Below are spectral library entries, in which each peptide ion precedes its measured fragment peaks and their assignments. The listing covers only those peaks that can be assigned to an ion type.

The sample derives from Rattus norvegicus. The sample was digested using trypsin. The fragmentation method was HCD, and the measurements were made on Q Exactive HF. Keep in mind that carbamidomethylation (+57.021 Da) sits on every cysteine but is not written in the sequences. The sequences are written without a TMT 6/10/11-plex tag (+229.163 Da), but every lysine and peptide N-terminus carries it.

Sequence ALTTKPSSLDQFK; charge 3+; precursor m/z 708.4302
'230.17' '100' tag ion
'651.41' '85' y3
'736.94' '82' b10^2
'376.27' '76' y1
'487.33' '72' b5^2
'1150.65' '52' y8
'301.21' '40' b1
'766.43' '30' y4
'414.29' '26' b2
'702.43' '24' p-H2O^3
'855.49' '23' y11^2
'523.35' '22' y2
'120.08' '22' Imm-F
'579.37' '17' b7^2
'912.05' '16' y12^2
'622.88' '16' b8^2
'273.21' '14' a1
'973.64' '12' b5
P(correct): 0.99

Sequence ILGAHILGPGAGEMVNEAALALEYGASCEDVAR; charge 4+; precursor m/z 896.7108
'964.42' '100' y9
'823.47' '80' b15^2
'1016.05' '74' b19^2
'1127.48' '69' y10
'773.94' '63' b14^2
'708.42' '52' b13^2
'836.36' '51' y7
'1256.52' '41' y11
'980.53' '39' b18^2
'907.39' '35' y8
'945.01' '33' b17^2
'244.09' '29' internal NE
'880.49' '26' b16^2
'1369.61' '24' y12
'749.32' '22' y6
'246.16' '21' y2
'345.22' '20' y3
'615.38' '17' b11^2
'175.12' '17' y1
'1440.65' '16' y13
'1108.61' '15' b21^2 13C
'947.63' '15' b7
'185.13' '15' internal AL
'315.13' '15' internal NEA
'1072.59' '15' b20^2
'136.08' '14' Imm-Y
'361.23' '14' b5^2
'474.32' '14' b7^2
'502.83' '12' b8^2
'460.25' '12' y4
'417.78' '11' b6^2
'834.54' '11' b6
'721.46' '11' b5
'243.13' '11' internal LE
'1004.64' '11' b8
'102.06' '10' Imm-E
'1108.12' '10' b21^2
'104.05' '9' Imm-M
'157.13' '9' internal AL-CO
'589.29' '8' y5
'1238.51' '7' y11-H2O
'1007.54' '7' b19-NH3^2
'226.08' '6' internal NE-H2O
'584.40' '6' b4
'343.16' '6' internal VNE
'643.89' '6' b12^2
'214.12' '5' internal VN
'386.17' '5' internal NEAA
'314.17' '5' internal ALE
'579.86' '5' b10^2
P(correct): 0.99

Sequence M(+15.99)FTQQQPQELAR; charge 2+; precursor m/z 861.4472
'829.45' '100' p-CH4SO^2
'175.12' '6' y1
'230.17' '5' tag ion
'713.40' '5' y6
'945.50' '4' b6-CH4SO
'1097.57' '3' y9
'359.24' '3' y3
'377.21' '3' b1
'1345.69' '3' y11
'1009.50' '3' b6
'852.94' '2' p-NH3^2
'1198.63' '2' y10
'841.45' '2' y7
'817.44' '2' b5-CH4SO
'689.38' '2' b4-CH4SO
'246.16' '2' y2
'881.43' '1' b5
'969.50' '1' y8
'852.44' '1' p-H2O^2
'460.28' '1' b2-CH4SO
'561.32' '1' b3-CH4SO
P(correct): 0.99

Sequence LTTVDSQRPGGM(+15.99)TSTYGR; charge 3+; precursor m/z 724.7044
'703.37' '100' p-CH4SO^3
'759.45' '16' b5
'675.33' '15' y13-CH4SO^2
'707.33' '9' y13^2
'565.82' '7' b8^2
'978.47' '7' y10-CH4SO
'230.17' '6' tag ion
'583.29' '5' y5
'343.25' '4' b1
'175.12' '4' y1
'883.43' '4' y17-CH4SO^2
'1042.47' '3' y10
'718.70' '3' p-H2O^3
'315.26' '2' a1
'644.42' '2' b4
'521.74' '2' y10^2
'136.08' '2' Imm-Y
'667.31' '2' y6-NH3
'545.35' '2' b3
'444.30' '2' b2
'915.43' '2' y17^2
'1113.60' '2' b8-NH3
'684.33' '2' y6
'846.48' '2' b6
'974.54' '1' b7
'112.09' '1' Imm-R-NH3
'378.18' '1' y3-NH3
'215.11' '1' y2-NH3
'158.09' '1' y1-NH3
'489.74' '1' y10-CH4SO^2
P(correct): 0.98

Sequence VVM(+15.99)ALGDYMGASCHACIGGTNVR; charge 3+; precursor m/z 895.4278
'947.47' '100' y9
'876.44' '84' y8
'603.32' '77' y6
'931.51' '71' b7
'136.08' '69' Imm-Y
'110.07' '59' Imm-H
'230.17' '57' tag ion
'1084.54' '44' y10
'542.77' '43' y10^2
'329.24' '37' b1
'175.12' '37' y1
'716.40' '35' y7
'867.52' '35' b7-CH4SO
'730.33' '28' y14^2
'1331.60' '28' y12
'1459.66' '28' y14
'400.31' '27' a2
'646.38' '27' b4
'428.31' '24' b2
'301.24' '23' a1
'1244.56' '23' y11
'1094.58' '23' b8
'622.79' '20' y11^2
'759.47' '19' b5
'869.39' '18' b14^2
'666.30' '18' y12^2
'1030.57' '17' b8-CH4SO
'104.05' '16' Imm-M
'984.93' '15' b16^2
'905.43' '14' b15^2 13C
'546.30' '14' y5
'575.34' '14' b3
'701.83' '14' y13^2
'1225.62' '13' b9
'795.85' '12' y15^2
'904.92' '12' b15^2
'1282.64' '11' b10
'695.47' '10' b5-CH4SO
'1161.61' '10' b9-CH4SO
'133.04' '10' Imm-C(cam)
P(correct): 0.99

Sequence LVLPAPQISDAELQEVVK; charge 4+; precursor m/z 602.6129
'376.28' '100' y1
'723.50' '91' b5
'475.35' '86' y2
'555.41' '61' b3
'703.46' '34' y4
'230.17' '24' tag ion
'442.32' '21' b2
'948.61' '12' b7
'102.06' '12' Imm-E
'343.26' '11' b1
'101.07' '10' Imm-Q
'403.15' '8' internal SDAE
'695.50' '8' a5
'339.20' '8' internal PQI
'541.27' '8' internal PQISD
'831.51' '7' y5
P(correct): 0.99